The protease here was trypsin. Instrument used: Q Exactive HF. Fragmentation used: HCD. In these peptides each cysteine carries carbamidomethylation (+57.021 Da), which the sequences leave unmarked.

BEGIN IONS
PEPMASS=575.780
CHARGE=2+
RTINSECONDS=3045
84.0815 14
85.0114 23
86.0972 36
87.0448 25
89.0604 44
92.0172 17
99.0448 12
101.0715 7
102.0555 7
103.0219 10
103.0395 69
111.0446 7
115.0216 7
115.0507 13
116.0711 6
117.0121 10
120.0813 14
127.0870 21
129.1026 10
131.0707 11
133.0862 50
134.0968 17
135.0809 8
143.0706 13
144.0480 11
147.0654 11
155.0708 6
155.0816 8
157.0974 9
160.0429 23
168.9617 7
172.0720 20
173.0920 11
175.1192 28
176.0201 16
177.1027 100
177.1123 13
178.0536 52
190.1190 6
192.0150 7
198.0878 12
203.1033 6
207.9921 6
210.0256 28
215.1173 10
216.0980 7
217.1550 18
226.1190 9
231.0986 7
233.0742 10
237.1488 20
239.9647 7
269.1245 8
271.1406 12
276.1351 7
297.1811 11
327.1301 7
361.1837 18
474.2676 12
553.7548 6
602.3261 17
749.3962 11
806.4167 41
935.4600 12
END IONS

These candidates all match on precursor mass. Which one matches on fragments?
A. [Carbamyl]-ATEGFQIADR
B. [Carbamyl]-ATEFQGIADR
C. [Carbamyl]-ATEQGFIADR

Answer: A, [Carbamyl]-ATEGFQIADR.

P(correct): 85%
Interpreted peaks: 806.42 y(7), 86.10 imm L/I, 175.12 y(1), 361.18 y(3), 602.33 y(5), 120.08 imm F, 115.05 b(1), 935.46 y(8), 474.27 y(4), 198.09 b(2)-H2O, 749.40 y(6), 101.07 imm Q, 327.13 b(3)-H2O, 102.06 imm E, 216.10 b(2)